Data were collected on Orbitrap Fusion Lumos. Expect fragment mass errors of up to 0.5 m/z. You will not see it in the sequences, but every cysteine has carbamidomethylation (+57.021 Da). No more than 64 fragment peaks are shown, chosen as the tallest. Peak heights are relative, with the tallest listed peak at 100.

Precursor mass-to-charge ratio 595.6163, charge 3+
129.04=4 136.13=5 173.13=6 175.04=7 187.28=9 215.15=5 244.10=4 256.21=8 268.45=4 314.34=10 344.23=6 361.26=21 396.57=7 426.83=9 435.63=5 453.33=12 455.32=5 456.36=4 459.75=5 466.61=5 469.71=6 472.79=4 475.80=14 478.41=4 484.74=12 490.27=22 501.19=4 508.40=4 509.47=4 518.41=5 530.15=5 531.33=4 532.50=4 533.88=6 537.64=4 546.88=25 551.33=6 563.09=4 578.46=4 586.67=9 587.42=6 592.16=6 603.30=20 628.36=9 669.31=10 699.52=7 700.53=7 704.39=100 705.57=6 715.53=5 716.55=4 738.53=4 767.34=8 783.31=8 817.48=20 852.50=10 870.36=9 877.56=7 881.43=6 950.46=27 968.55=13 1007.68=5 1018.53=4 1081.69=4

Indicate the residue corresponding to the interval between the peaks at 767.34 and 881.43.
The step is 114.09; asparagine (N) has residue mass 114.04 and matches it.

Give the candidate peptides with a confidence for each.
RVS[Phospho]QTDNSITLEWR
Probability correct: 95%
Other candidates: RVSQT[Phospho]DNSITLEWR, 5%
The site of the modification is ambiguous.

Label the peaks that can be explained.
256.21: b2
344.23: y2-NH3
361.26: y2
453.33: b4-H3PO4
475.80: b8-H2O++
484.74: b8++
490.27: y3
551.33: b4
603.30: y4
669.31: b6-H3PO4
704.39: y5
705.57: y5 isotope
767.34: b6
783.31: b7-H3PO4
817.48: y6
870.36: b8-H3PO4
881.43: b7
950.46: b8-H2O
968.55: b8
1018.53: y8

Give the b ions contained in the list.
b2, b4, b6, b7 and b8.

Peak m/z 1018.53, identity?
Identity of m/z 1018.53: y8 - the last 8 residues (NSITLEWR), charge 1+.

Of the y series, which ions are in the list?
y2, y3, y4, y5, y6 and y8.